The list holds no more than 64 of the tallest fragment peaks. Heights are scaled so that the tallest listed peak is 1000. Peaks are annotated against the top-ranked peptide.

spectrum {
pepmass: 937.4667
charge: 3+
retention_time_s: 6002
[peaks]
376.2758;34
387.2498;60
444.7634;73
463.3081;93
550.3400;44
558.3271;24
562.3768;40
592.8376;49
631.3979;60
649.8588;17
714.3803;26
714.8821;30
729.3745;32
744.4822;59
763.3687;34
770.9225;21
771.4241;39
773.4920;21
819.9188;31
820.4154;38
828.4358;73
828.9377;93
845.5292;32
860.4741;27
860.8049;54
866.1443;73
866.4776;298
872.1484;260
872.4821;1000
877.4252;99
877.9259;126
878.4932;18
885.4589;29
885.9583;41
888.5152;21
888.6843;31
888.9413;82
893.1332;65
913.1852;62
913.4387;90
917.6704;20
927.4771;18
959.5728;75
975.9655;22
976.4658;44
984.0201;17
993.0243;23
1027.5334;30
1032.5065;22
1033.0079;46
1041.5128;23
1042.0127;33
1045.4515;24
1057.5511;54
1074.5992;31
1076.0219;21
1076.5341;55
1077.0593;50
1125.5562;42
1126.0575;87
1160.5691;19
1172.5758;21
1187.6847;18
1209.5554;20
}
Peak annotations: y1 +K(+229.16) 376.28, y2 +S 463.31, y3 +V 562.38, y4 +S(+79.97) 729.37, y7 +NTL 1057.55, y8 +D 1172.58, b3 +(+229.16)-K(+229.16)AD 773.49, b3++ 387.25, b4 +D 888.52, b4++ 444.76, b6++ +LN 558.33, b9++ +S(+79.97)NE 763.37, b10++ +L 819.92, b11++ +D 877.43, b14++ +NTL 1041.51, y4-H3PO4 631.40, y5-H3PO4 744.48, y6-H3PO4 845.53, y7-H3PO4 959.57, y8-H3PO4 1074.60, y9-H3PO4 1187.68, b7-H3PO4++ 592.84, b8-H3PO4++ 649.86, b9-H3PO4++ 714.38, b10-H3PO4++ 770.92, b11-H3PO4++ 828.44, b12-H3PO4++ 885.46, b13-H2O++ 975.97, b13-NH3++ 976.47, b14-H2O++ 1032.51, b14-NH3++ 1033.01, b15-H3PO4++ 1076.02, b16-H3PO4++ 1125.56, b17-NH3++ 1209.56, b9-H3PO4++ M+1 714.88, b10-H3PO4++ M+1 771.42, b10++ M+1 820.42, b11-H3PO4++ M+1 828.94, b11++ M+1 877.93, b12-H3PO4++ M+1 885.96, b14++ M+1 1042.01, b16-H3PO4++ M+1 1126.06
Putative IDs: {"(+229.16)-K(+229.16)ADDLNS(+79.97)NELDNTLS(+79.97)VSK(+229.16)": "99%"}
Modified residues: a TMT 6/10/11-plex tag on the N-terminus, a TMT 6/10/11-plex tag on K1, phosphorylation on S7, phosphorylation on S15 and a TMT 6/10/11-plex tag on K18; Theoretical neutral mass: 2809.3756 Da; Precursor mass error: +0.9 ppm; Intensity explained: 44%; Bonds covered: 10 of 17; Species: Plasmodium falciparum; Observed mass: 2809.378 Da

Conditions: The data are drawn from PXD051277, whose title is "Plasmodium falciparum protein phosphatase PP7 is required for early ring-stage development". The biological source of the sample is Plasmodium falciparum 3D7. Sample details: strain: 3D7 DiCre PP7-HA:loxP; material: schizonts (saponin-lysed parasite pellet); medium: RPMI 1640 with Albumax II in human erythrocytes; extract: SMOAC phosphopeptide enrichment, basic reversed-phase fractionation; tmt channels: vehicle (DMSO) vs rapamycin-induced PP7 disruption, 5 each; fraction: fraction 4. The protein sample was treated with trypsin for digestion. Fragmentation by CID; spectra measured on Orbitrap Eclipse.